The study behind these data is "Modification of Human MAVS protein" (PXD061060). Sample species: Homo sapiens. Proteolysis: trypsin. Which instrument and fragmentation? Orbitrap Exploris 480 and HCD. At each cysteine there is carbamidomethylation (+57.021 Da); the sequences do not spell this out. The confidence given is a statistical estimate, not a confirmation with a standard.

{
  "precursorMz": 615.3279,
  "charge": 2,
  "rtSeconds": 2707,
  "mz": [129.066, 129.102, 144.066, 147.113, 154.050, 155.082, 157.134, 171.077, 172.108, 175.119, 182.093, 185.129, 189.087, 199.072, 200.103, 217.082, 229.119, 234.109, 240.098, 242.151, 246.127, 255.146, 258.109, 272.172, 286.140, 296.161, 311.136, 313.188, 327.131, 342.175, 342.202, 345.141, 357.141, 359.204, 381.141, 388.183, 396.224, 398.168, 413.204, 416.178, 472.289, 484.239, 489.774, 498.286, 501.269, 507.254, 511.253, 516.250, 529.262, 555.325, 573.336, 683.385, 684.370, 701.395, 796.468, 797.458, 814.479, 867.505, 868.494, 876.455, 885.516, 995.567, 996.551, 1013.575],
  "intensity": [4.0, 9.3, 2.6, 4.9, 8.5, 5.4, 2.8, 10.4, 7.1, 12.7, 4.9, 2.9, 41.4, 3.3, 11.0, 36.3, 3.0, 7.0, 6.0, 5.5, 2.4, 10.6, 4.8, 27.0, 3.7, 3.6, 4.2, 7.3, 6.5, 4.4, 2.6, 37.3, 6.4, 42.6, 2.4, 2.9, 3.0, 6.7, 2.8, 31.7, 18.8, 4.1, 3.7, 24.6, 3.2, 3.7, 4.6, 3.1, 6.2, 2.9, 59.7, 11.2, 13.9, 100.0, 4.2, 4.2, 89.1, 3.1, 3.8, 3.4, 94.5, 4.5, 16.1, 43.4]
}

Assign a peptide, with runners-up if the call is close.
SEQALQTLSPR
Posterior probability: 99%

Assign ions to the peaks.
internal-AL-CO = 157.134, internal-QA-CO = 172.108, y1 = 175.119, internal-AL = 185.129, a2 = 189.087, b2-H2O = 199.072, internal-QA = 200.103, b2 = 217.082, internal-EQ-H2O = 240.098, internal-LQ = 242.151, y2-NH3 = 255.146, internal-EQ = 258.109, y2 = 272.172, internal-QAL = 313.188, b3-H2O = 327.131, y3-NH3 = 342.175, b3 = 345.141, y3 = 359.204, a4 = 388.183, b4-H2O = 398.168, b4 = 416.178, y4 = 472.289, y9-H2O++ = 498.286, a5 = 501.269, b5-H2O = 511.253, b5 = 529.262, y5-H2O = 555.325, y5 = 573.336, y6-H2O = 683.385, y6-NH3 = 684.370, y6 = 701.395, y7-H2O = 796.468, y7-NH3 = 797.458, y7 = 814.479, y8-H2O = 867.505, y8-NH3 = 868.494, y8 = 885.516, y9-H2O = 995.567, y9-NH3 = 996.551, y9 = 1013.575

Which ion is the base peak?
m/z 701.395 is identified as y6, representing the last 6 residues (QTLSPR), charge 1+.

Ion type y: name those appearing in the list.
y1, y2, y3, y4, y5, y6, y7, y8 and y9.